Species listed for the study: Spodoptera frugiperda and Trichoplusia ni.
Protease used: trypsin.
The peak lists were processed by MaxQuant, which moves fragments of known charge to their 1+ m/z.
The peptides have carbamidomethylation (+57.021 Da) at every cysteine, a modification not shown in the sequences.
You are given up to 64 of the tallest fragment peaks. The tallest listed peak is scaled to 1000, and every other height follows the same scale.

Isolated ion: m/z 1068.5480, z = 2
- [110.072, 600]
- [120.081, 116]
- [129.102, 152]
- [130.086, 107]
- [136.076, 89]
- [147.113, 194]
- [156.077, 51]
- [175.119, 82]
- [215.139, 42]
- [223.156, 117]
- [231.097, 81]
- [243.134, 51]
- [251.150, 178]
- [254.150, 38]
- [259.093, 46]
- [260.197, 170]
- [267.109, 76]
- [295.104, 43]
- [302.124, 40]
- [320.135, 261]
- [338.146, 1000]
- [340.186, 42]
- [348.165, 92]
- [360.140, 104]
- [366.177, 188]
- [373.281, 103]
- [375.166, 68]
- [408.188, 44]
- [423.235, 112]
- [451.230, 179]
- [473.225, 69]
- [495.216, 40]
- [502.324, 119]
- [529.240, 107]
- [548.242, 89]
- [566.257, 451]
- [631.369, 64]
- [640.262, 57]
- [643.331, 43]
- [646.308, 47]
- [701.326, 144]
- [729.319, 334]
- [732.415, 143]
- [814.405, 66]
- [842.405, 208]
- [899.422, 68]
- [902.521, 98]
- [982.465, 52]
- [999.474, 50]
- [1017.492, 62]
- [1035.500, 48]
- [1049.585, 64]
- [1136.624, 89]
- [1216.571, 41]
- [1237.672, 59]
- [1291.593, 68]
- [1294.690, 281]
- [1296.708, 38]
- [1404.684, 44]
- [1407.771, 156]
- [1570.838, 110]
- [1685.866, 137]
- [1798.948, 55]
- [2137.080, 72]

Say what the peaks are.
- y1, 147.11
- y2, 260.20
- y3, 373.28
- y4, 502.32
- y5, 631.37
- y6, 732.42
- y8, 902.52
- y9, 1049.59
- y10, 1136.62
- y11, 1237.67
- y12, 1294.69
- y13, 1407.77
- y14, 1570.84
- y15, 1685.87
- y16, 1798.95
- b3, 338.15
- b4, 451.23
- b5, 566.26
- b6, 729.32
- b7, 842.41
- b8, 899.42
- b12, 1291.59
- b12²⁺, 646.31
- b13, 1404.68
- y1-H2O, 129.10
- y1-NH3, 130.09
- b3-H2O, 320.14
- b5-H2O, 548.24
- b9-H2O, 982.47
- b11-H2O, 1216.57
- a4, 423.24
- a6, 701.33
- a7, 814.41
- internal-LT, 215.14
- internal-HL-CO, 223.16
- internal-TE, 231.10
- internal-EL, 243.13
- internal-HL, 251.15
- internal-EE, 259.09
- internal-EH, 267.11
- internal-TEE, 360.14
- internal-HLD, 366.18
- internal-LTEE, 473.23
- internal-EHLD, 495.22
- internal-HLDY, 529.24
- imm(H), 110.07
- imm(F), 120.08
- imm(Y), 136.08

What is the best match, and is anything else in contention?
AEHLDYLGTSFGLTEELLK
Match confidence: near certain

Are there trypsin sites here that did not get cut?
No missed sites.

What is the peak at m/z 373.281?
The ion y3 gives the peak at m/z 373.281; it corresponds to the last 3 residues (LLK), charge 1+.

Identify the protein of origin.
RNA cytidine acetyltransferase (LOC118271275, A0A9R0DR79, Spodoptera frugiperda), residues 671 to 689; the same sequence is also encoded elsewhere (other genes: 2).